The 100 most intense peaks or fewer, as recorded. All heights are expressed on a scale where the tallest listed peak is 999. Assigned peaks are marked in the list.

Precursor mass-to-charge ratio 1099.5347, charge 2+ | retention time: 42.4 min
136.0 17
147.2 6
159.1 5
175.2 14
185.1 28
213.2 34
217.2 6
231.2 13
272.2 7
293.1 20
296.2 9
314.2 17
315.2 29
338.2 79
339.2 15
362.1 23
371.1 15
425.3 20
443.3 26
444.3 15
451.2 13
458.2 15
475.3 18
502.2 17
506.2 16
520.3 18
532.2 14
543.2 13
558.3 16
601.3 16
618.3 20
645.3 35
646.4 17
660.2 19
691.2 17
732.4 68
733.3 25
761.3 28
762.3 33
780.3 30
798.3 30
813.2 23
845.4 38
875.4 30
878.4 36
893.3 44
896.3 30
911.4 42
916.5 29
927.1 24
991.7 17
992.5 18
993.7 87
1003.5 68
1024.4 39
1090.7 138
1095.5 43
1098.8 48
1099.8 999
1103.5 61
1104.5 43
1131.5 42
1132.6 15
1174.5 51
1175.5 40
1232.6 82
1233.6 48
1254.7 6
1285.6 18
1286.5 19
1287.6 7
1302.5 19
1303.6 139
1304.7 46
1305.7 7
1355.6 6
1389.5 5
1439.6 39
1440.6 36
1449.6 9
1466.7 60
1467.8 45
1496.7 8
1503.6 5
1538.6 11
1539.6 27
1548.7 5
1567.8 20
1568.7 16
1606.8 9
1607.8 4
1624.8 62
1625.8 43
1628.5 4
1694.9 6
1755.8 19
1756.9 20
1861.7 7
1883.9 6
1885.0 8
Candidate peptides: unassigned
Observed mass: 2197.055 Da

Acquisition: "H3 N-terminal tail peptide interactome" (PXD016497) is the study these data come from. The specimen is from Xenopus laevis. The study asks why the histone variant H3.3, and in particular its serine 31, is required for Xenopus gastrulation. Biotinylated H3.3 N-terminal tail peptides (wild type, S31A, phospho-mimic S31D) were used as baits in pull-downs from interphase or mitotic Xenopus egg extracts to identify proteins attracted or repelled by the S31 change. Protein digestion was performed with trypsin. The spectra come from Orbitrap Fusion, and fragmentation was by HCD. Fragments were measured at unit resolution, so match them within 0.5 m/z.